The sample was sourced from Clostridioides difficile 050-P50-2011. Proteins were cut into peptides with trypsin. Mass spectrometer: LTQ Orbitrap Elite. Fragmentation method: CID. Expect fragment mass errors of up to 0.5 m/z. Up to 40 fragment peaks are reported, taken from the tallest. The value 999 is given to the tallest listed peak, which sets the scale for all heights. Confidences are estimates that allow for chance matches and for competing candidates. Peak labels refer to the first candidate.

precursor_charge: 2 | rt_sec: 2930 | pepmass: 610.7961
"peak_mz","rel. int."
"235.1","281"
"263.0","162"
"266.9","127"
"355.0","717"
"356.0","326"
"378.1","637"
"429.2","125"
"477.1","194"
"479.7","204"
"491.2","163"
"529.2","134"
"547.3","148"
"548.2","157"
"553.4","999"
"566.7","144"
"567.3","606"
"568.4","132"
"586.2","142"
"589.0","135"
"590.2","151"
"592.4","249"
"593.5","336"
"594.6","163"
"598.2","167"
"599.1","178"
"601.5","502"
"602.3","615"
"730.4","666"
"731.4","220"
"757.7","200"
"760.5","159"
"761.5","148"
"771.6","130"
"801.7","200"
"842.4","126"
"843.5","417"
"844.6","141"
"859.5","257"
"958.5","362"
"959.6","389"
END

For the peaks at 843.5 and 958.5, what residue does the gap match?
That is a gap of 115.0, so it matches aspartate (D) (residue mass 115.0).

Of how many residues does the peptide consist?
The peptide is 9 residues long.

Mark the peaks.
y4 at 567.3, y5 at 730.4, y6 at 843.5, y7 at 958.5, y7(2+) at 479.7, y8(2+) at 553.4, b2 at 263.0, b3 at 378.1, b4 at 491.2, a2 at 235.1, parent-H2O(2+) at 601.5, y4 isotope at 568.4, y5 isotope at 731.4, y6 isotope at 844.6

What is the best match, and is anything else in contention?
DFDLYYKEK, probability 0.99